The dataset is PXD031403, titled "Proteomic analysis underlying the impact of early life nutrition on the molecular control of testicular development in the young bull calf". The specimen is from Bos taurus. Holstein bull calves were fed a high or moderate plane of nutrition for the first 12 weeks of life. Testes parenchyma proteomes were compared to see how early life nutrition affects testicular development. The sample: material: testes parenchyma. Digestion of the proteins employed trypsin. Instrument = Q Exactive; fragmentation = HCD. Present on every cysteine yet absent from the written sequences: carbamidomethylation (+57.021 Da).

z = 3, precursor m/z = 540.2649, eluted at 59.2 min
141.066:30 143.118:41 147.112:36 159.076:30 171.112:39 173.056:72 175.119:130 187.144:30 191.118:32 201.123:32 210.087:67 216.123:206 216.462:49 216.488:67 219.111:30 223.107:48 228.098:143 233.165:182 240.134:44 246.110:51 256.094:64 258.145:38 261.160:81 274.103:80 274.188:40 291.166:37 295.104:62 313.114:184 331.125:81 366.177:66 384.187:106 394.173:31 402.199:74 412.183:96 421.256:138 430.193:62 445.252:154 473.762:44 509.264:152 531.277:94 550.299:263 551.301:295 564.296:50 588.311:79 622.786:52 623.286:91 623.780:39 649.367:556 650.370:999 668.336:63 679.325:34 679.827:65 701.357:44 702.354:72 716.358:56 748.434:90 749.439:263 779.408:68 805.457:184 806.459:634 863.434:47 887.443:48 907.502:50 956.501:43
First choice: IFIN(+0.98)NEWHSSVSGK [0.30]; alternatively IFINN(+0.98)EWHSSVSGK [0.30]
Ions assigned for the first candidate:
147.112,y1
291.166,y3
564.296,y6
701.357,y7
887.443,y8
623.286,y11++
679.827,y12++
261.160,b2
233.165,a2